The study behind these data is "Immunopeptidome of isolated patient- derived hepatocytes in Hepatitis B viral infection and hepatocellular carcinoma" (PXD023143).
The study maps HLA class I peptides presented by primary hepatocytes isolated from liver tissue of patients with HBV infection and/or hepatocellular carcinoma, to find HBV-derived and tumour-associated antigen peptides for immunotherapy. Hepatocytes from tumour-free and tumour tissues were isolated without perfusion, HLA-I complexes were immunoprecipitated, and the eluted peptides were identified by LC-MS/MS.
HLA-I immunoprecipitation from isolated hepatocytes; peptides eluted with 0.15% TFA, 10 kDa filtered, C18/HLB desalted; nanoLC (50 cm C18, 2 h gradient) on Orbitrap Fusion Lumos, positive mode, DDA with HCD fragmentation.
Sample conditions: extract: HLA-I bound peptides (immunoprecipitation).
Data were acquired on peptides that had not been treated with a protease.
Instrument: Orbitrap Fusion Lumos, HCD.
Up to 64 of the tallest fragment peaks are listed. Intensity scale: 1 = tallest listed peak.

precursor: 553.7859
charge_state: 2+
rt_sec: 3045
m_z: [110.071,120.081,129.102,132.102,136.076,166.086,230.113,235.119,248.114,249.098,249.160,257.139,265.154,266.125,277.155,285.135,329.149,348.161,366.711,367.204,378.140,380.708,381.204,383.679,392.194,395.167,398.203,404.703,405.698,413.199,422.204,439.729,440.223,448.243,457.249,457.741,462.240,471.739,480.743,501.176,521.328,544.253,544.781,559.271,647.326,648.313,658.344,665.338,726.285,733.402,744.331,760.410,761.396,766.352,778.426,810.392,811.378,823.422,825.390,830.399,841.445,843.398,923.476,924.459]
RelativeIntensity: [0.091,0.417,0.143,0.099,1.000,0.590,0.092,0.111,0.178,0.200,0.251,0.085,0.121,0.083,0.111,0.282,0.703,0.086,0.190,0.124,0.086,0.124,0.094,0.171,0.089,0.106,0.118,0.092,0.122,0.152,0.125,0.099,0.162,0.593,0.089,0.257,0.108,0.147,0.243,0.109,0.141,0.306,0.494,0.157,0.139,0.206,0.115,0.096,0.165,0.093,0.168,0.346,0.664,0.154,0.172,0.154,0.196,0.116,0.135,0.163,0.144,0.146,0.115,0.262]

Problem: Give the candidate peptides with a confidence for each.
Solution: QHEKAALYF, high

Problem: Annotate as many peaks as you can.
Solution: 110.07: Imm-H | 120.08: Imm-F | 136.08: Imm-Y | 166.09: y1 | 248.11: b2-H2O | 249.10: b2-NH3 | 249.16: int(LY-CO) | 266.13: b2 | 277.16: int(LY) | 329.15: y2 | 378.14: b3-NH3 | 380.71: b7-H2O++ | 381.20: b7-NH3++ | 395.17: b3 | 462.24: b8-H2O++ | 544.78: p-H2O++ | 647.33: b6-H2O | 648.31: b6-NH3 | 665.34: b6 | 760.41: b7-H2O | 761.40: b7-NH3 | 778.43: b7 | 841.45: y7 | 923.48: b8-H2O | 924.46: b8-NH3

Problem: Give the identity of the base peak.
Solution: The peak at m/z 136.076 is Imm-Y: the immonium ion of tyrosine.

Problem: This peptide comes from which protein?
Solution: Cell division cycle protein 23 homolog (CDC23, Q9UJX2), residues 346 to 354.

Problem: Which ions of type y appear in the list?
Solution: y1, y2 and y7.

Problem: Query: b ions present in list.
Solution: b2, b3, b6 and b7.